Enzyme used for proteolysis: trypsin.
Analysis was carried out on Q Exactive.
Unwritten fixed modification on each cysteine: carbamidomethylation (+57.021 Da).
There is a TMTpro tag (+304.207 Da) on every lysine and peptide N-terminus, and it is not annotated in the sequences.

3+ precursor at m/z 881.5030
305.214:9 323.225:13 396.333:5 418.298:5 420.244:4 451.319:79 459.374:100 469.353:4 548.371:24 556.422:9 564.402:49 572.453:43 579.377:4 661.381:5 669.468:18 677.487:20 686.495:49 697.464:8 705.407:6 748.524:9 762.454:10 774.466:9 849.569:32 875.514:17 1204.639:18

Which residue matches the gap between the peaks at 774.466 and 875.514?
Gap of 101.048 observed, consistent with residue mass 101.048 for threonine (T).

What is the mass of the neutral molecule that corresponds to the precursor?
2641.487 Da. Working: subtract the proton mass 1.00728 from the m/z, then multiply by 3.

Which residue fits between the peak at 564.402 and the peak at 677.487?
The gap amounts to 113.085; the matching residue is leucine or isoleucine (L/I) at residue mass 113.084.

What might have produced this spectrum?
  IENLTEEAFNTQVTALIK: 0.99

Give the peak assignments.
451.319 → y1
564.402 → y2
677.487 → y3
748.524 → y4
849.569 → y5
418.298 → b1
661.381 → b3
774.466 → b4
875.514 → b5
1204.639 → b8
305.214 → tag ion

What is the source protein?
Nardilysin (NRDC, O43847), residues 1006 to 1023.

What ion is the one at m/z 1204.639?
The signal at m/z 1204.639 is annotated b8: the first 8 residues (IENLTEEA), charge 1+.

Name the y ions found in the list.
y1, y2, y3, y4 and y5.